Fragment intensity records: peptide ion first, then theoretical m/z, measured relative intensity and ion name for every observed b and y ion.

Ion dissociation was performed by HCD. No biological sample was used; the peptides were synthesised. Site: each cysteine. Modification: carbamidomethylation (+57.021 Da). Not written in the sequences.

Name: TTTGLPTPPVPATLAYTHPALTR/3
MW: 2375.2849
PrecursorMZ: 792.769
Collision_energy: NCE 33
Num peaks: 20
175.119 59 y1
203.103 55 b2
361.172 90 b4
474.256 55 b5
557.341 119 y5
694.399 36 y6
706.388 130 y13 2+
755.922 17 y14 2+
795.447 24 y7
804.449 50 y15 2+
852.975 999 y16 2+
910.483 31 b18 2+
952.025 47 y18 2+
958.510 46 y8
1029.548 48 y9
1142.632 24 y10
1243.679 18 y11
1411.769 217 y13
1510.838 20 y14
1607.890 47 y15

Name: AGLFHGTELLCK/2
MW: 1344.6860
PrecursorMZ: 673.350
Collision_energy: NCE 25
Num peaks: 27
129.066 7 b2
147.113 266 y1
242.150 477 b3
307.143 971 y2
389.218 98 b4
407.198 12 b8 2+
420.228 218 y3
463.740 39 b9 2+
479.245 952 y8 2+
520.282 64 b10 2+
526.277 592 b5
533.312 184 y4
552.779 787 y9 2+
583.299 105 b6
600.298 33 b11 2+
609.321 280 y10 2+
637.832 233 y11 2+
662.354 86 y5
684.346 82 b7
763.402 124 y6
813.389 202 b8
820.423 999 y7
926.473 328 b9
957.482 639 y8
1039.557 516 b10
1104.551 148 y9
1199.588 174 b11

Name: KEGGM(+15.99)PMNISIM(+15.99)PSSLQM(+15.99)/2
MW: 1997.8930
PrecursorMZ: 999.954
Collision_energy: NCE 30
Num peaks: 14
166.053 365 y1
294.112 634 y2
407.196 195 y3
494.228 91 y4
519.223 163 b5
661.301 237 b12 2+
678.313 999 y6
747.316 112 b7
825.348 169 y7
861.359 104 b8
974.443 261 b9
1061.475 94 b10
1174.559 244 b11
1321.595 292 b12

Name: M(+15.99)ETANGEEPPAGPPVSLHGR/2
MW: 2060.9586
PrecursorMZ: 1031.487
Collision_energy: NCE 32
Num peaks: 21
232.140 93 y2
277.085 137 b2
369.199 127 y3
378.133 57 b3
449.170 38 b4
482.283 35 y4
544.304 75 y11 2+
569.315 85 y5
592.830 425 y12 2+
749.277 39 b7
765.437 47 y7
862.489 238 y8
878.320 31 b8
919.511 210 y9
990.548 52 y10
1087.601 158 y11
1184.653 999 y12
1313.696 109 y13
1442.739 45 y14
1499.760 67 y15
1684.840 28 y17

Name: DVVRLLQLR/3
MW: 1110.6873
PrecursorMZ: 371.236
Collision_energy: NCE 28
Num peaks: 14
175.119 36 y1
215.103 40 b2
235.640 6 b4 2+
288.203 32 y2
292.182 2 b5 2+
399.769 76 y6 2+
416.262 85 y3
449.303 999 y7 2+
470.272 22 b4
498.837 36 y8 2+
529.346 24 y4
583.356 26 b5
642.430 34 y5
696.440 8 b6

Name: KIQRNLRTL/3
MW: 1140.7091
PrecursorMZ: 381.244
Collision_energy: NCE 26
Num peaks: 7
132.102 11 y1
233.150 14 y2
389.251 14 y3
450.772 494 y7 2+
502.335 18 y4
507.314 999 y8 2+
616.378 20 y5